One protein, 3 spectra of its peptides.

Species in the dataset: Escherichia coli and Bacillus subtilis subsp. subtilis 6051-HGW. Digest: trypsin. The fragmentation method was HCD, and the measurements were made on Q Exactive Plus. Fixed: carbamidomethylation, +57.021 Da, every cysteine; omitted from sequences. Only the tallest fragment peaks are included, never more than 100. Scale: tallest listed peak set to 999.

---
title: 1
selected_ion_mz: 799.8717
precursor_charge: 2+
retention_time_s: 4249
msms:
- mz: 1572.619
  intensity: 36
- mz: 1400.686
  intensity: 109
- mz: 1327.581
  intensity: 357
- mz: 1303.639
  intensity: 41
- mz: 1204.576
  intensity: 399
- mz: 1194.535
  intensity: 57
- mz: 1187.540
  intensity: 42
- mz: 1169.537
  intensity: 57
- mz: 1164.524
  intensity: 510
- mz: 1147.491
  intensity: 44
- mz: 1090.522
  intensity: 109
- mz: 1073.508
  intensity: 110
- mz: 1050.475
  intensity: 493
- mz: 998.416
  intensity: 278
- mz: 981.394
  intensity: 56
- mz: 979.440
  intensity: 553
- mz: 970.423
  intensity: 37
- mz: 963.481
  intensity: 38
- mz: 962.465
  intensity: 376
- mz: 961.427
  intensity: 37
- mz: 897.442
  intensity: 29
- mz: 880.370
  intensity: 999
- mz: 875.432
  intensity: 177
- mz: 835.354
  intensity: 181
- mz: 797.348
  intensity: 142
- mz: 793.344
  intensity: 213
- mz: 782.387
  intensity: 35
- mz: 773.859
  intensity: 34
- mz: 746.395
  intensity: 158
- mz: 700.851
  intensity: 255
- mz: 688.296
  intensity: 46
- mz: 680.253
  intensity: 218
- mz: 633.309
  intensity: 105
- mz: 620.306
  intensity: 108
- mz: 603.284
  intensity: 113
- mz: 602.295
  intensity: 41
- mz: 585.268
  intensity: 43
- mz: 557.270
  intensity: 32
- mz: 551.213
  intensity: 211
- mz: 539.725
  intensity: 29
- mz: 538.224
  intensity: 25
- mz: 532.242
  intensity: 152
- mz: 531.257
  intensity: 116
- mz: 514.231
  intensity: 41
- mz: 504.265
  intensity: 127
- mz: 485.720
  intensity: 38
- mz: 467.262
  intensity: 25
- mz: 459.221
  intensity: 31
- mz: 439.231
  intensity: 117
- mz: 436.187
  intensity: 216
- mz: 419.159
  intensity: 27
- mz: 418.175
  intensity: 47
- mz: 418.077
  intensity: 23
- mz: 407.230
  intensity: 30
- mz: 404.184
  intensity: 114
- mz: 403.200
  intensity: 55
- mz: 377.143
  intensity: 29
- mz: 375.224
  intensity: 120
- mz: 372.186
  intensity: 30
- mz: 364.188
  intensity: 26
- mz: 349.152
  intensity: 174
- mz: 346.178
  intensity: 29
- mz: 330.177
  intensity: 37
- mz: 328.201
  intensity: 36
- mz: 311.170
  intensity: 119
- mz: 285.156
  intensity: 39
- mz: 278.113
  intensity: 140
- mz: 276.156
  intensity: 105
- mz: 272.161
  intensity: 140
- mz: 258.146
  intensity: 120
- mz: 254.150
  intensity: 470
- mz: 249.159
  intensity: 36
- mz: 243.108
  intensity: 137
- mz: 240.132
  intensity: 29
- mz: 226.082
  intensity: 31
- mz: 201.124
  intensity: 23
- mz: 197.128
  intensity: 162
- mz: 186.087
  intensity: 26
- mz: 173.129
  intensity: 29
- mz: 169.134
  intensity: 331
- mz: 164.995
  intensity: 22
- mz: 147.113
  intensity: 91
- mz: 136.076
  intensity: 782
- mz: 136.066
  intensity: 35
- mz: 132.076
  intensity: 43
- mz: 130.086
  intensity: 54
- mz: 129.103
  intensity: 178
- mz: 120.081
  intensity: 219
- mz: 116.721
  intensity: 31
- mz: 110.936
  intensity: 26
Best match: ASIYNAVSLEDCEK
Probability correct: 99%
Close rivals: none
Marked peaks: 880.370 -> y7 | 136.076 -> Imm-Y | 979.440 -> y8 | 1164.524 -> y10 | 1050.475 -> y9 | 254.150 -> b3-H2O | 1327.581 -> y11 | 680.253 -> y5 | 436.187 -> y3 | 793.344 -> y6 | 551.213 -> y4 | 129.103 -> y1-H2O | 349.152 -> internal YNA | 532.242 -> b5-NH3 | 272.161 -> b3 | 278.113 -> internal YN | 258.146 -> y2-H2O | 531.257 -> b5-H2O | 603.284 -> b6-NH3 | 620.306 -> b6 | 276.156 -> y2 | 147.113 -> y1 | 130.086 -> y1-NH3 | 418.175 -> y3-H2O | 1147.491 -> y10-NH3 | 602.295 -> b6-H2O | 285.156 -> internal NAV | 961.427 -> y8-H2O | 372.186 -> internal NAVS | 173.129 -> internal SI-CO | 346.178 -> internal SIY-H2O | 419.159 -> y3-NH3 | 186.087 -> internal NA | 364.188 -> internal SIY | 201.124 -> internal SI
Likely co-fragmented peptide: SNKENDFYPVNQSEIEEVEK, 3+, precursor 800.04. Ions: 330.177 -> b3 | 375.224 -> y3 | 459.221 -> b4 | 504.265 -> y4 | 633.309 -> y5 | 746.395 -> y6 | 835.354 -> b7 | 875.432 -> y7 | 962.465 -> y8 | 998.416 -> b8 | 1090.522 -> y9 | 1194.535 -> b10 | 1204.576 -> y10 | 1303.639 -> y11 | 1400.686 -> y12

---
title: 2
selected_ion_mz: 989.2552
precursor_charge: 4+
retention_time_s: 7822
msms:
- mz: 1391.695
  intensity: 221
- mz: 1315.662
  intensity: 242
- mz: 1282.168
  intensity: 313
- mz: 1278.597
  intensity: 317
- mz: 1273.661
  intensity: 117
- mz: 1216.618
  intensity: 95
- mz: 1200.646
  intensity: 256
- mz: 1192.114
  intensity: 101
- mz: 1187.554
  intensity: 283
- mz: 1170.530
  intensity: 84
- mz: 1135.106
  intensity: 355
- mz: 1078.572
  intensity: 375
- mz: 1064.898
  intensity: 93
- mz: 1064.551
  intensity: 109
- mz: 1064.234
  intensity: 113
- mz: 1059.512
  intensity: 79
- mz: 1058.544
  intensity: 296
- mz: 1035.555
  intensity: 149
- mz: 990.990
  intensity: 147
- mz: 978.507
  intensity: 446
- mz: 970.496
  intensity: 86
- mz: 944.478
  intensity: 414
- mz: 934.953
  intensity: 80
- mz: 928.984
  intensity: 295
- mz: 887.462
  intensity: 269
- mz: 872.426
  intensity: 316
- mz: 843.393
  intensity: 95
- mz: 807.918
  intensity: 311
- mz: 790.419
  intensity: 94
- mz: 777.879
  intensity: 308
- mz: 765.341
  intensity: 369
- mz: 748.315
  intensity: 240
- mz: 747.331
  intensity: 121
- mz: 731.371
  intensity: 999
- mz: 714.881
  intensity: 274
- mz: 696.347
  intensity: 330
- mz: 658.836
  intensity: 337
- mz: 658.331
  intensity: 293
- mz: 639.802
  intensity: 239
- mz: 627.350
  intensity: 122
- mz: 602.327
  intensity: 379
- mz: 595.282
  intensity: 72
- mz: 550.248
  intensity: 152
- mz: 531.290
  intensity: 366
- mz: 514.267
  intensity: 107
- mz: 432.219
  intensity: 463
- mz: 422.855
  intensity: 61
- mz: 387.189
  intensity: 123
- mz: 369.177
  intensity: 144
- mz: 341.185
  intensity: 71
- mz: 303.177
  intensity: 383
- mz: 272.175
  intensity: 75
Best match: ADSLYNTPPTFAIYMLSLVLEWLKENGGVEAVEQR
Probability correct: 99%
Close rivals: none
Marked peaks: 731.371 -> y6 | 432.219 -> y3 | 978.507 -> y17++ | 944.478 -> y9 | 303.177 -> y2 | 602.327 -> y5 | 1078.572 -> y19++ | 765.341 -> b7 | 531.290 -> y4 | 1135.106 -> y20++ | 658.836 -> y12++ isotope | 1278.597 -> b12 | 872.426 -> y15++ | 1282.168 -> y22++ | 807.918 -> y14++ | 928.984 -> y16++ | 658.331 -> y12++ | 1187.554 -> y11 | 714.881 -> y13++ | 887.462 -> y8 | 1200.646 -> y21++ | 1315.662 -> y12 | 748.315 -> b7-NH3 | 1391.695 -> b13 | 550.248 -> b5 | 369.177 -> b4-H2O | 387.189 -> b4 | 627.350 -> internal PPTFAI | 747.331 -> b7-H2O | 1273.661 -> y22-NH3++ | 514.267 -> y4-NH3 | 1192.114 -> y21-NH3++ | 1170.530 -> y11-NH3

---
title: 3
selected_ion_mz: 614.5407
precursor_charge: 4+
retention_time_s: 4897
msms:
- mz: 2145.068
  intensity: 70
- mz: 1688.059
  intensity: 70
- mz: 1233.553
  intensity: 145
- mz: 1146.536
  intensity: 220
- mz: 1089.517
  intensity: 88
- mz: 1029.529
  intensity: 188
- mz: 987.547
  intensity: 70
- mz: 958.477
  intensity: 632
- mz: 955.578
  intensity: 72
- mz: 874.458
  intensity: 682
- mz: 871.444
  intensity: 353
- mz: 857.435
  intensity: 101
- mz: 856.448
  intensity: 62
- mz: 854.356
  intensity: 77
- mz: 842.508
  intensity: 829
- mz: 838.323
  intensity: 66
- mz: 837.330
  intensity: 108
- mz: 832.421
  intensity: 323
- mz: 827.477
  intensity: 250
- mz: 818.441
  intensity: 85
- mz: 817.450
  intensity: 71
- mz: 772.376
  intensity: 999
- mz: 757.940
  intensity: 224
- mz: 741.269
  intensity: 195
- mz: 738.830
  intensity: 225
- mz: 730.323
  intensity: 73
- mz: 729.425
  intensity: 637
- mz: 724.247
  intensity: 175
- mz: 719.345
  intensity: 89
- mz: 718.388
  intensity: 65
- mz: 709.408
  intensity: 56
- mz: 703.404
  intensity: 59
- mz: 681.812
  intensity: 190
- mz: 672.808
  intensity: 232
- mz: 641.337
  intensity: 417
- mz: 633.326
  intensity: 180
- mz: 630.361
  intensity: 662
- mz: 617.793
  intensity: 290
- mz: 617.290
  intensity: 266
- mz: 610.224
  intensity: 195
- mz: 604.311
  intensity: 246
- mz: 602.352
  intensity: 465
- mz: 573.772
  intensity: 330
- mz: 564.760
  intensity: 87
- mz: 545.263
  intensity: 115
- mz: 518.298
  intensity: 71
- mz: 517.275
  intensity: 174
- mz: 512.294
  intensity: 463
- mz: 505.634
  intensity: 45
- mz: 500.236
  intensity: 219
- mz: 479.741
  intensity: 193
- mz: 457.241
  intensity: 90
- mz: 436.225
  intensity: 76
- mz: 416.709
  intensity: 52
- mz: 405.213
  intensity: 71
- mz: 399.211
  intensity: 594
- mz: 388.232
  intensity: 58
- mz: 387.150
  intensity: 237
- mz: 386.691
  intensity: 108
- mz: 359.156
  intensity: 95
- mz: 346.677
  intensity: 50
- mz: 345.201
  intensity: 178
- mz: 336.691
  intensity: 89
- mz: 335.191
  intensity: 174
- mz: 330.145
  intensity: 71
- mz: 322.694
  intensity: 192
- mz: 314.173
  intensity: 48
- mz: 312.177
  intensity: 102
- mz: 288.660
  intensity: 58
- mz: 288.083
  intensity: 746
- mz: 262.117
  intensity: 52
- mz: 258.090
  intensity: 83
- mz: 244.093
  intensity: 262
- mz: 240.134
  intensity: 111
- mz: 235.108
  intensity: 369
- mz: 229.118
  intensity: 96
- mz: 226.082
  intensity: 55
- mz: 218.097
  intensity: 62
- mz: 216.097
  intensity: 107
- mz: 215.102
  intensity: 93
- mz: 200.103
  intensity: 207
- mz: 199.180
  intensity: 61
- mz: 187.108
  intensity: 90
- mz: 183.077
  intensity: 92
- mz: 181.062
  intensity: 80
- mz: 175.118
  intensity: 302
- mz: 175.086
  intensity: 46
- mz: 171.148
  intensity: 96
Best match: AQKEFIDFNESGMSVMELSHR
Probability correct: 99%
Close rivals: none
Marked peaks: 772.376 -> y6 | 958.477 -> y8 | 399.211 -> y3 | 512.294 -> y4 | 641.337 -> y5 | 871.444 -> y7 | 573.772 -> y10++ | 832.421 -> b7 | 175.118 -> y1 | 617.793 -> y11++ isotope | 617.290 -> y11++ | 244.093 -> internal NE | 604.311 -> b5 | 672.808 -> y12-H2O++ | 738.830 -> y13++ | 1146.536 -> y10 | 200.103 -> b2 | 479.741 -> y8++ | 681.812 -> y12++ | 545.263 -> y9++ | 386.691 -> y6++ | 216.097 -> internal NE-CO | 312.177 -> y2 | 229.118 -> internal ID | 183.077 -> b2-NH3 | 187.108 -> internal SV | 457.241 -> b4 | 1089.517 -> y9 | 436.225 -> y7++ | 730.323 -> y13-NH3++ | 518.298 -> internal KEFI | 405.213 -> internal KEF | 226.082 -> internal NE-H2O | 262.117 -> internal FN | 416.709 -> b7++
Likely co-fragmented peptide: DGDVLVLENVR, 2+, precursor 614.83. Ions: 288.083 -> b3 | 387.150 -> b4 | 388.232 -> y3 | 500.236 -> b5 | 517.275 -> y4 | 630.361 -> y5 | 729.425 -> y6 | 842.508 -> y7

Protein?
Phosphoserine aminotransferase (serC, P80862, Bacillus subtilis).

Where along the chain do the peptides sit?
AQKEFIDFNESGMSVMELSHR (22-42), ADSLYNTPPTFAIYMLSLVLEWLKENGGVEAVEQR (230-264), ASIYNAVSLEDCEK (333-346).

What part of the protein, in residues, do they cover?
A total of 70 of 359 residues (19%).